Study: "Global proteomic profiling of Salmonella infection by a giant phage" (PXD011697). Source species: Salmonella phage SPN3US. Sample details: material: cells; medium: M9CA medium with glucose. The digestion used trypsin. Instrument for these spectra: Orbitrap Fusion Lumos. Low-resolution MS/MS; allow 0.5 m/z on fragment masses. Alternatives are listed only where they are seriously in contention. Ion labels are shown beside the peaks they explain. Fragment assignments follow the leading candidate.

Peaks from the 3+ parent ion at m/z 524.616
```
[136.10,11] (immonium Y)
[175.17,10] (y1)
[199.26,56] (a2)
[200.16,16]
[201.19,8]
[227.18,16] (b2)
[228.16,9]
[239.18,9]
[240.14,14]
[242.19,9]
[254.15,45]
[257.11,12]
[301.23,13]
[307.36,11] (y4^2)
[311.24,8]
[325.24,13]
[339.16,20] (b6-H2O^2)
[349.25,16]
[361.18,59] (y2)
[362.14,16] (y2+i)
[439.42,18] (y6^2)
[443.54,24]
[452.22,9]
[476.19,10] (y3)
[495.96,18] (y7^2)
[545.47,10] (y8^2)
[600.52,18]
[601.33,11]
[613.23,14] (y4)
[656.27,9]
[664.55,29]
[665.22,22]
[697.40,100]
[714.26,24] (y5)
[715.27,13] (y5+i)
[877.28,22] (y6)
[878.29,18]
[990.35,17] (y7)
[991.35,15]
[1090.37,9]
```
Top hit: LLQQVLYTHDWR (0.99)
Formula: C73H110N20O19 | Monoisotopic mass: 1570.8256 Da | Explained intensity: 44% | Bonds covered: 9 of 11 | Protein: Uncharacterized protein (SPN3US_0236, G5DEX9) | Location: 76-87 | Species: Salmonella phage | Precursor neutral mass: 1570.826 Da